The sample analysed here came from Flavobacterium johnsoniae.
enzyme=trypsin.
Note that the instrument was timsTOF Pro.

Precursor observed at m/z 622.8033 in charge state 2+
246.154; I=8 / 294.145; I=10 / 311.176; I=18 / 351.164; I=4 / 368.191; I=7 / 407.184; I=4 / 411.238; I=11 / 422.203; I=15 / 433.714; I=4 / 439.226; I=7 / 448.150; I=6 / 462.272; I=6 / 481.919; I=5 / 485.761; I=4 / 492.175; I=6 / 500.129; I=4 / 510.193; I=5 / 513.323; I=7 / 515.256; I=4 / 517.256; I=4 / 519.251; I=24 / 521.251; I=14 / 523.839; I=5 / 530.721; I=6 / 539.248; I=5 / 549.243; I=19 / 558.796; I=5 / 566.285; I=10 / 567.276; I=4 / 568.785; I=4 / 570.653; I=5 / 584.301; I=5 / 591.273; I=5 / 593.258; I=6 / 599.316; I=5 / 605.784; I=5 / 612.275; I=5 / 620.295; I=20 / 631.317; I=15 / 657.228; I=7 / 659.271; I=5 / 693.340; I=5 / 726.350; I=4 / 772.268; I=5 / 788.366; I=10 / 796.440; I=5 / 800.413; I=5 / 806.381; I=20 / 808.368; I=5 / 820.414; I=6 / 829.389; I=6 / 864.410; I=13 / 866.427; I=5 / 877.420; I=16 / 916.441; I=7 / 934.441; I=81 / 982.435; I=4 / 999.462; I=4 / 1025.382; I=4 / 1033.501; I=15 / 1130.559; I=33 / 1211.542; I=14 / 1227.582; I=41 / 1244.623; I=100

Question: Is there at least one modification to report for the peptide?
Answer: None.

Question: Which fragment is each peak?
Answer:
y2: 246.154
b3-NH3: 294.145
b3: 311.176
b4-NH3: 351.164
b4: 368.191
b5-NH3: 422.203
b5: 439.226
y10^2: 517.256
y5: 519.251
y6: 620.295
b7: 726.350
y7-H2O: 788.366
y7: 806.381
b9-H2O: 866.427
y8: 877.420
y9-H2O: 916.441
y9: 934.441
b10-NH3: 982.435
b10: 999.462
y10: 1033.501
y11: 1130.559

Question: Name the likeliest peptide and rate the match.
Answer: NPVGAWTGTDAR (0.99)

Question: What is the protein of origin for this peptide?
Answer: 40-residue YVTN family beta-propeller repeat protein (Fjoh_3065, A5FFE0), residues 219 to 230.